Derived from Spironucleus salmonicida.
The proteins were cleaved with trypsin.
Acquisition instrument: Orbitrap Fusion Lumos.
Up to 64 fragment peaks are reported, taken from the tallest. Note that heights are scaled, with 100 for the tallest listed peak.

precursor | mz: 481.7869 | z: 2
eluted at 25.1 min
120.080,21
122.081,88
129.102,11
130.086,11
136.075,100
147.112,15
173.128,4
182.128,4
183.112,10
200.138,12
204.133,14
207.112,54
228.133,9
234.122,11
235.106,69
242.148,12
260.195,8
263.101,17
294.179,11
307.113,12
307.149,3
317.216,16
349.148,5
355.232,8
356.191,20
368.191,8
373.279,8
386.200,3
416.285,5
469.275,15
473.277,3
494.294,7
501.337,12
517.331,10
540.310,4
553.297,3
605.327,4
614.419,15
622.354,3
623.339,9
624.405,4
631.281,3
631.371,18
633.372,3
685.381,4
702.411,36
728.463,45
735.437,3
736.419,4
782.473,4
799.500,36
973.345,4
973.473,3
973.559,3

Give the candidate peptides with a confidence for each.
1. YANIQLIK, very strong

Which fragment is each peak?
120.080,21 none
122.081,88 none
129.102,11 y1-H2O
130.086,11 y1-NH3
136.075,100 imm. Y
147.112,15 y1
173.128,4 none
182.128,4 none
183.112,10 none
200.138,12 int NI-CO
204.133,14 none
207.112,54 a2
228.133,9 int NI
234.122,11 none
235.106,69 b2
242.148,12 int IQ
260.195,8 y2
263.101,17 none
294.179,11 none
307.113,12 none
307.149,3 none
317.216,16 none
349.148,5 b3
355.232,8 int IQL
356.191,20 int NIQ
368.191,8 none
373.279,8 y3
386.200,3 none
416.285,5 none
469.275,15 int NIQL
473.277,3 parent-NH3++
494.294,7 none
501.337,12 y4
517.331,10 none
540.310,4 none
553.297,3 none
605.327,4 none
614.419,15 y5
622.354,3 none
623.339,9 none
624.405,4 none
631.281,3 none
631.371,18 none
633.372,3 none
685.381,4 none
702.411,36 none
728.463,45 y6
735.437,3 none
736.419,4 none
782.473,4 y7-NH3
799.500,36 y7
973.345,4 none
973.473,3 none
973.559,3 none

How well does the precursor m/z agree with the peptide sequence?
That is an error of -0.4 ppm, since the calculated m/z is 481.7871.

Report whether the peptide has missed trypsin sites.
Missed cleavages: none.

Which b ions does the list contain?
b2 and b3.

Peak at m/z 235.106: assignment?
That's b2 at m/z 235.106, in other words the first 2 residues (YA), charge 1+.